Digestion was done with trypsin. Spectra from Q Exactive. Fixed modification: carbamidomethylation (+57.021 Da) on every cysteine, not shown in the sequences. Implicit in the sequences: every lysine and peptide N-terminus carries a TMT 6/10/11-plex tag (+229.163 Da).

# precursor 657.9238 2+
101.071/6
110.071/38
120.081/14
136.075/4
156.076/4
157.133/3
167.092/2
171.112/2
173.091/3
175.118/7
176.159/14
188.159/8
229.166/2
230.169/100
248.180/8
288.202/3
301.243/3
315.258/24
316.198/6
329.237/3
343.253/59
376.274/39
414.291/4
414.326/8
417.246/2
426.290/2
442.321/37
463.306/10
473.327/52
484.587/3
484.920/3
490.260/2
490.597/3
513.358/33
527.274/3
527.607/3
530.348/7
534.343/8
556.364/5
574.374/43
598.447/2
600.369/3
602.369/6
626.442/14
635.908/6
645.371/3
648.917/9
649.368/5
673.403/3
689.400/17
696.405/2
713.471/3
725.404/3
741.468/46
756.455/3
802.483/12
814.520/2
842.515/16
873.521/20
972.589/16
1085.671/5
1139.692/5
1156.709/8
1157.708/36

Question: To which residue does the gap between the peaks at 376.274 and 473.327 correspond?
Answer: The spacing comes out at 97.053. That corresponds to proline (P), residue mass 97.053.

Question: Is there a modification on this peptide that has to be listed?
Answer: No modifications to list.

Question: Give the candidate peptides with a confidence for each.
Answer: LVAIDTPK, probability 99%

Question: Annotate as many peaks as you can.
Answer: 376.274 y1 +K | 473.327 y2 +P | 574.374 y3 +T | 689.400 y4 +D | 802.483 y5 +I | 873.521 y6 +A | 972.589 y7 +V | 343.253 b1 +L | 442.321 b2 +V | 513.358 b3 +A | 626.442 b4 +I | 741.468 b5 +D | 842.515 b6 +T | 556.364 y3-H2O | 315.258 a1 | 414.326 a2 | 598.447 a4 | 713.471 a5 | 814.520 a6 | 648.917 parent-H2O^2+ | 171.112 internal VA | 230.169 cleaved tag

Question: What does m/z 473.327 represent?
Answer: Assignment for m/z 473.327: y2, i.e. the last 2 residues (PK), charge 1+.